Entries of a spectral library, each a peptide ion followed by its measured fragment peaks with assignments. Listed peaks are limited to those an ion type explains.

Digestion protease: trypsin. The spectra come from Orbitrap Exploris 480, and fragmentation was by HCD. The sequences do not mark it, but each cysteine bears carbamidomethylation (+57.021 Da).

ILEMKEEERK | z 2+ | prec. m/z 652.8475
129.102 | 760 (y1-H2O); 147.114 | 280 (y1); 199.180 | 1000 (a2);
227.175 | 675 (b2); 243.137 | 144 (internal LE); 260.145 | 181 (internal MK);
303.216 | 115 (y2); 356.219 | 328 (b3); 409.725 | 187 (y6++);
432.258 | 123 (y3); 475.244 | 326 (y7++); 530.761 | 352 (y8-H2O++);
539.761 | 317 (y8++); 561.304 | 190 (y4); 596.304 | 777 (y9++);
643.837 | 132 (parent-H2O++); 644.337 | 331 (parent-NH3++); 690.339 | 592 (y5);
818.440 | 528 (y6); 932.443 | 146 (y7-NH3); 949.476 | 644 (y7);
1060.513 | 136 (y8-H2O); 1078.520 | 786 (y8); 1191.620 | 183 (y9)
Posterior probability: 99%

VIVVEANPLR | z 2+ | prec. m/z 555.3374
171.149 | 177 (internal VV-CO); 175.119 | 123 (y1); 183.149 | 67 (internal PL-CO);
185.165 | 890 (a2); 199.144 | 99 (internal VV); 211.145 | 35 (internal PL);
213.160 | 730 (b2); 312.228 | 153 (b3); 368.231 | 97 (y3-NH3);
385.256 | 90 (y3); 482.271 | 49 (y4-NH3); 499.297 | 71 (y4);
570.337 | 321 (y5); 699.378 | 571 (y6); 798.447 | 719 (y7);
897.515 | 1000 (y8); 1010.601 | 50 (y9)
Posterior probability: 99%

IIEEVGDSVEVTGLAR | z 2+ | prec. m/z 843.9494
175.119 | 126 (y1); 199.180 | 630 (a2); 215.139 | 43 (internal IE-CO);
227.175 | 398 (b2); 231.098 | 52 (internal EE-CO); 241.082 | 60 (internal EE-H2O);
243.134 | 102 (internal IE); 246.157 | 60 (y2); 259.092 | 240 (internal EE);
272.123 | 38 (internal VGD); 340.150 | 51 (internal EEV-H2O); 356.218 | 212 (b3);
358.161 | 98 (internal EEV); 372.177 | 153 (internal IEE); 416.263 | 68 (y4);
457.263 | 65 (y9-H2O++); 471.246 | 82 (internal IEEV); 485.260 | 235 (b4);
517.311 | 147 (y5); 616.379 | 117 (y6); 745.421 | 258 (y7);
931.519 | 322 (y9); 1046.549 | 180 (y10); 1085.555 | 35 (y11-H2O);
1103.568 | 1000 (y11); 1202.637 | 375 (y12); 1313.676 | 30 (y13-H2O);
1331.678 | 184 (y13); 1442.712 | 51 (y14-H2O); 1460.725 | 327 (y14)
Posterior probability: 99%

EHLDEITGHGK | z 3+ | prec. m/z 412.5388
129.103 | 82 (y1-H2O); 147.114 | 51 (y1); 167.094 | 57 (internal GH-CO);
195.087 | 294 (internal GH); 201.124 | 48 (internal LD-CO); 204.135 | 229 (y2);
229.119 | 76 (internal LD); 239.113 | 51 (a2); 249.098 | 500 (b2-H2O);
250.135 | 227 (y5++); 252.109 | 49 (internal GHG); 267.109 | 433 (b2);
278.125 | 80 (internal TGH-H2O); 296.136 | 252 (internal TGH); 323.184 | 48 (y3-H2O);
341.193 | 286 (y3); 353.157 | 107 (internal TGHG); 358.163 | 70 (internal LDE);
362.182 | 131 (b3-H2O); 369.526 | 51 (y10+++); 380.195 | 172 (b3);
398.216 | 394 (y4); 477.209 | 397 (b4-H2O); 481.254 | 146 (y5-H2O);
495.220 | 323 (b4); 499.262 | 1000 (y5); 596.263 | 121 (a5);
606.250 | 356 (b5-H2O); 612.351 | 64 (y6); 624.263 | 569 (b5);
737.350 | 66 (b6); 856.414 | 68 (y8)
Posterior probability: 99%

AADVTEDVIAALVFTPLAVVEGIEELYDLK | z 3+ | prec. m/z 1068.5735
120.081 | 470 (immonium F); 143.082 | 165 (b2); 147.113 | 262 (y1);
183.149 | 359 (internal PL-CO); 211.144 | 376 (internal PL); 256.165 | 142 (internal IAA);
258.108 | 669 (b3); 260.197 | 320 (y2); 282.181 | 589 (internal PLA);
329.182 | 313 (a4); 357.175 | 247 (b4); 375.224 | 306 (y3);
381.250 | 318 (internal PLAV); 458.224 | 157 (b5); 480.318 | 139 (internal PLAVV);
538.286 | 397 (y4); 651.372 | 219 (y5); 702.293 | 313 (b7);
780.415 | 246 (y6); 783.346 | 177 (b8-H2O); 801.362 | 475 (b8);
844.457 | 136 (y15++); 909.456 | 366 (y7); 914.447 | 419 (b9);
985.482 | 422 (b10); 1022.539 | 216 (y8); 1056.520 | 644 (b11);
1079.561 | 1000 (y9); 1169.604 | 318 (b12); 1208.604 | 718 (y10);
1268.674 | 143 (b13); 1307.672 | 750 (y11); 1406.743 | 492 (y12);
1477.779 | 315 (y13); 1687.924 | 698 (y15)
Posterior probability: 99%